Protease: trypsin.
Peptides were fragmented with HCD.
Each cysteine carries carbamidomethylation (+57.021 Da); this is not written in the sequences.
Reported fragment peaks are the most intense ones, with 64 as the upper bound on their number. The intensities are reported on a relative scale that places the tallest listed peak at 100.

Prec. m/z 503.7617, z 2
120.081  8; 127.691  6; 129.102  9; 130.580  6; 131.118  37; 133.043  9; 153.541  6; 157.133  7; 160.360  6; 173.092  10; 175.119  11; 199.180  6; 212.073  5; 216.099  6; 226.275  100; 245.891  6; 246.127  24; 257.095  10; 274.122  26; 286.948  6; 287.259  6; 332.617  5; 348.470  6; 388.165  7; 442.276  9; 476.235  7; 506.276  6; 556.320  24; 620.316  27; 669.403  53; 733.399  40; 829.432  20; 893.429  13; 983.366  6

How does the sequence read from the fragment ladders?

The precursor ion (m/z 503.7617, charge 2+) has a neutral mass of 1005.509 Da.

y ladder from the C-terminus, baseline water + proton = 19.018:
y1 175.119: +156.101 = R
y 506.276: +331.157 = residues not identified by this step
y 620.316: +114.040 = N
y 733.399: +113.083 = L/I
y 893.429: +160.030 = C(+57.02)
The last y ion falls 113.09 short of MH+, which corresponds to L/I

What the steps support is LCLN<331.157>R; they leave the rest open. L stands for leucine or isoleucine, which have the same mass.

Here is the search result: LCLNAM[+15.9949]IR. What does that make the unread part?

Gap 331.157 -> AM[+15.9949]I (331.157)
Calculated mass 1005.510 Da; observed 1005.509 Da.

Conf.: 0.99
Peaks accounted for: [(133.043, "immonium C(cam)"), (175.119, "y1"), (246.127, "a2"), (274.122, "b2"), (388.165, "internal CLN"), (442.276, "y4-CH4SO"), (506.276, "y4"), (556.320, "y5-CH4SO"), (620.316, "y5"), (669.403, "y6-CH4SO"), (733.399, "y6"), (829.432, "y7-CH4SO"), (893.429, "y7")]